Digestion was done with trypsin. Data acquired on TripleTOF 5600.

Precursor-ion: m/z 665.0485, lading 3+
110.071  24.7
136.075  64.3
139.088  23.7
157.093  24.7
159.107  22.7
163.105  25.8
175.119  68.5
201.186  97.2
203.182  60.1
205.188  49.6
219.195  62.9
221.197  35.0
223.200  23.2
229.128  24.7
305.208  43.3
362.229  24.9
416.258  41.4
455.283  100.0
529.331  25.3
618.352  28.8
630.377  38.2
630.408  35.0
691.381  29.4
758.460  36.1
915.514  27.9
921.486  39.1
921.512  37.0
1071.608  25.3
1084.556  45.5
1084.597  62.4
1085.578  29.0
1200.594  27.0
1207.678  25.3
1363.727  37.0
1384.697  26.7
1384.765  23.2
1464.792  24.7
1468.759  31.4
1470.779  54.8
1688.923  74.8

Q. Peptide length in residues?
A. Its length is 12 residues.

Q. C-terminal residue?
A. Arginine, i.e. R.

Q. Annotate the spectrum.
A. 136.075 Imm-Y, 175.119 y1, 229.128 y2-NH3, 362.229 b1, 416.258 y4, 455.283 b3++, 618.352 b5++, 758.460 y7, 921.512 y8, 1084.597 y9, 1363.727 b6, 1464.792 b7

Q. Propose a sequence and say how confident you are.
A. [+304.2054]-GK[+304.2054]DYYQTLGLAR
Est. probability: 99%
Also possible: nothing close